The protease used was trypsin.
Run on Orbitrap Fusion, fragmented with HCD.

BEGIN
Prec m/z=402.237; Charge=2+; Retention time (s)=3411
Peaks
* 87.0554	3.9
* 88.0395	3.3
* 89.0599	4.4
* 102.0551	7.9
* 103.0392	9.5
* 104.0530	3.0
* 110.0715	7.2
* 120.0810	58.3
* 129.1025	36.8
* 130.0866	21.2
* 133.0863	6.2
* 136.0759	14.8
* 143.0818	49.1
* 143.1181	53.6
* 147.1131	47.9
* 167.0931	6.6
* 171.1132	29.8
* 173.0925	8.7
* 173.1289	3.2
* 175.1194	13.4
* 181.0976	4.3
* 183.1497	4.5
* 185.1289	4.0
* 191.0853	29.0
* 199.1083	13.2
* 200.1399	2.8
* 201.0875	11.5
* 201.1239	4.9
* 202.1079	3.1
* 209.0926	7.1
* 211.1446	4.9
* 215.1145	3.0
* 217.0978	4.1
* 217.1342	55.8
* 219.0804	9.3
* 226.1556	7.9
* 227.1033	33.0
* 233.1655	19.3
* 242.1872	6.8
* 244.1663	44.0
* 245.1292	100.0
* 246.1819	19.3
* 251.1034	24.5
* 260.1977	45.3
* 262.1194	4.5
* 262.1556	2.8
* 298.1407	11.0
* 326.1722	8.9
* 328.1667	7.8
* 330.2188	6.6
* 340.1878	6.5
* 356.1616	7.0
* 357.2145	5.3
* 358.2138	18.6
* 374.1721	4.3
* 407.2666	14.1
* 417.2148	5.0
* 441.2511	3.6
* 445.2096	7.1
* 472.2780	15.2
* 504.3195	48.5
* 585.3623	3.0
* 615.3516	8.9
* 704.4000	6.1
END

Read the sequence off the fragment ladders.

The neutral mass calculated from the precursor m/z 402.237 and charge 2+ is 802.459 Da.

The y ladder begins at 19.018 (water plus a proton) and is read from the C-terminus:
y1 147.1131: +128.0953 = K
y2 260.1977: +113.0846 = L/I
y3 407.2666: +147.0689 = F
y4 504.3195: +97.0529 = P
y6 704.4000: +200.0805 = a gap consistent with A + E
Step from the last y ion to MH+: 99.07 = V

Sequence with mass gaps: V(200.0805 Da)PFLK. Any L could be I.

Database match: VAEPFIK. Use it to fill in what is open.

- AE: calculated 200.080, observed 200.0805
Whole peptide: calculated 802.459 Da, measured 802.459.

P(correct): 99%
Labelled peaks: 102.0551 = imm. E; 120.0810 = imm. F; 129.1025 = y1-H2O; 130.0866 = y1-NH3; 143.1181 = a2; 147.1131 = y1; 171.1132 = b2; 242.1872 = y2-H2O; 260.1977 = y2; 298.1407 = AEP internal; 356.1616 = EPF-H2O internal; 358.2138 = PFI internal; 374.1721 = EPF internal; 407.2666 = y3; 445.2096 = AEPF internal; 504.3195 = y4; 615.3516 = y5-H2O; 704.4000 = y6